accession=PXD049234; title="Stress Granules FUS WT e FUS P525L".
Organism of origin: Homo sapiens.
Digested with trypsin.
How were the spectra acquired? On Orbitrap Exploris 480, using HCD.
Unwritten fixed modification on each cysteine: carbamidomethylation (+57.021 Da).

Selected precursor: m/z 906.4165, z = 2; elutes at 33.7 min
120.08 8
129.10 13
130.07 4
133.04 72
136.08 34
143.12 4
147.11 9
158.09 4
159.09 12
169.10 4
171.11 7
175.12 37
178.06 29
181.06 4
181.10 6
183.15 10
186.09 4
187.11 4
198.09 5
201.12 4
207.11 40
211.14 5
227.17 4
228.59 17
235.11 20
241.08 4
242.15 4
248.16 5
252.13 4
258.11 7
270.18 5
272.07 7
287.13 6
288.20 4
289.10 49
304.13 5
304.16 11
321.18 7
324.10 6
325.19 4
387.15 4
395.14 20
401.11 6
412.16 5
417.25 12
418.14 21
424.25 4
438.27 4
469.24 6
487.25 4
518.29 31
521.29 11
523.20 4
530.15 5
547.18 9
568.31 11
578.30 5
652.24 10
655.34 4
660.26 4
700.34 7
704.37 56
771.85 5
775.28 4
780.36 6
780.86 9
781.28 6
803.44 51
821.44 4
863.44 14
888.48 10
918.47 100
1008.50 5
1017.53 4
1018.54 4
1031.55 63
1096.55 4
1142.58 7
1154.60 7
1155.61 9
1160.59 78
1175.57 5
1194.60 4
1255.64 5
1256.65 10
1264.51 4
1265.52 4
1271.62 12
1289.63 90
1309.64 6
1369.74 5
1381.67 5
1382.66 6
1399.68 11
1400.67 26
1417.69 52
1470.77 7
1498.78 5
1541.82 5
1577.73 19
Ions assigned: y1 175.12; y2 304.16; y3 417.25; y4 518.29; y5 704.37; y6 803.44; y7 918.47; y8 1031.55; y9 1160.59; y10 1289.63; y11 1417.69; y12 1577.73; b2 235.11; b3 395.14; b4 523.20; b5 652.24; b6 781.28; y1-17 158.09; y2-17 287.13; y9-18 1142.58; y10-18 1271.62; y11-18 1399.68; y11-17 1400.67; y11-18^2 700.34; y12-18^2 780.36; y12-17^2 780.86; a2 207.11; internal QE 258.11; internal CQ 289.10; internal YC 324.10; internal QEE 387.15; internal CQE 418.14; internal CQEE 547.18; imm. C(cam) 133.04; imm. Y 136.08; imm. W 159.09
Match: AYCQEEIDVWTLER, probability 0.99
Modifications: only the fixed ones
Molecular formula: C79H118N20O27S
Cleavages seen: 12 of 13
Protein: Zinc finger CCCH domain-containing protein 7A (ZC3H7A, Q8IWR0)
Location: 524-537
Protein's organism: Homo sapiens
Order not fixed by the main ion series: A1-Y2